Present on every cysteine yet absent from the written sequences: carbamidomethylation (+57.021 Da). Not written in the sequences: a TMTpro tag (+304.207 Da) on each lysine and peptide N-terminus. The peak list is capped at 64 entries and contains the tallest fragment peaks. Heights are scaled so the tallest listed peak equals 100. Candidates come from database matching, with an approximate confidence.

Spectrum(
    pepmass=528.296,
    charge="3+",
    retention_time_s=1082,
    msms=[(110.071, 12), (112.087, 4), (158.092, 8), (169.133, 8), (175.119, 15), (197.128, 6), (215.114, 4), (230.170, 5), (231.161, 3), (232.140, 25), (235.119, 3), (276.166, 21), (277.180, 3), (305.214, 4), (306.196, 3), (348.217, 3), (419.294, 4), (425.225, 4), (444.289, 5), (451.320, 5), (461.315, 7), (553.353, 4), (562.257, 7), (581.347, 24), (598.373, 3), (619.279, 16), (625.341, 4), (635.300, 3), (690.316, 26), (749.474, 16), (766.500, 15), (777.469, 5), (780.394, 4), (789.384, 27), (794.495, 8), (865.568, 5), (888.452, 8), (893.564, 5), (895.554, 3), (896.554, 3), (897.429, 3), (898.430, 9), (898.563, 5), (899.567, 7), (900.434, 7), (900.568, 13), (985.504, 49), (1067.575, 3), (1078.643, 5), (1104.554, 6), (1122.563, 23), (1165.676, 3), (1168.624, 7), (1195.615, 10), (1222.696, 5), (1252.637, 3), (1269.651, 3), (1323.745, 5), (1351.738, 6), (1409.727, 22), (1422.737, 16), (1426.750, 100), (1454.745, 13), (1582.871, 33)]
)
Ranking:
1. RHPVVAGGSGEGR (very strong)
Modifications: only the fixed ones
Calculated mass: 1581.8660 Da
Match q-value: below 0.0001
Species: Mus musculus
Precursor neutral mass: 1581.866 Da
Interpreted peaks:
- y1, 175.119
- y2, 232.140
- y6, 562.257
- y7, 619.279
- y8, 690.316
- y9, 789.384
- y10, 888.452
- y11, 985.504
- y12, 1122.563
- b1, 461.315
- b1^2+, 231.161
- b2, 598.373
- b3^2+, 348.217
- b4, 794.495
- b5, 893.564
- b8, 1078.643
- b9, 1165.676
- b10, 1222.696
- b11, 1351.738
- y1-17, 158.092
- y2-17, 215.114
- y12-18, 1104.554
- b2-17, 581.347
- b4-17, 777.469
- a4, 766.500
- a5, 865.568
- a11, 1323.745
- parent, 1582.871
- PV-28 internal, 169.133
- PV internal, 197.128
- HP internal, 235.119
- H immonium, 110.071
- R-17 immonium, 112.087
- whole tag, 305.214

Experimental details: Taxonomy: Mus musculus. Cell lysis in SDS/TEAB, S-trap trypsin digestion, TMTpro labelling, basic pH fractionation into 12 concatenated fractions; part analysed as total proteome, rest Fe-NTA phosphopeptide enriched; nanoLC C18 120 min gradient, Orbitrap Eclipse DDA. Experimental condition: material: chondrocytes; extract: total protein (unenriched); fraction: 09. Digestion: trypsin.